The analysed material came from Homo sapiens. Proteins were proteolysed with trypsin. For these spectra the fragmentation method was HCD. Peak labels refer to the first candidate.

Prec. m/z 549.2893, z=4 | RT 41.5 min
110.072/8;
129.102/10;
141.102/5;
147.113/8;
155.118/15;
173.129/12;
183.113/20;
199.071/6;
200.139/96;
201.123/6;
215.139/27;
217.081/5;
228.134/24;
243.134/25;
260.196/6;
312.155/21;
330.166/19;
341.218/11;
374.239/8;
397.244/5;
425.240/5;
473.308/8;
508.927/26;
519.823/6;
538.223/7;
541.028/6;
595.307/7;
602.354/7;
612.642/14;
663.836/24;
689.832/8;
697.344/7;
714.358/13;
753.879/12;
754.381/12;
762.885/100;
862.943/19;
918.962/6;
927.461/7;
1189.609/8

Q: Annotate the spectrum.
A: y1 +K (147.113), y2 +I (260.196), y3 +N (374.239), y4 +V (473.308), y5 +E (602.354), y10 (1189.609), y10++ (595.307), y11++ +H (663.836), y12++ +T (714.358), y13++ +P (762.885), y13+++ (508.927), y15++ +SI (862.943), y16++ +E (927.461), b2 +NL (228.134), b3 +L (341.218), y1-H2O (129.102), y13-H2O++ (753.879), a2 (200.139), int SI-CO (173.129), int SI-H2O (183.113), int ES-H2O (199.071), int SI (201.123), int LE-CO (215.139), int ES (217.081), int LE (243.134), int LES-H2O (312.155), int LES (330.166), int PTHSD (538.223), imm(H) (110.072), y13-H2O++ isotope (754.381)

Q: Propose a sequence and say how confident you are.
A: NLLESIPTHSDQEKEVNIK, almost certain, 99%

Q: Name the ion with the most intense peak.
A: m/z 762.885 corresponds to y13++, i.e. the last 13 residues (PTHSDQEKEVNIK), charge 2+.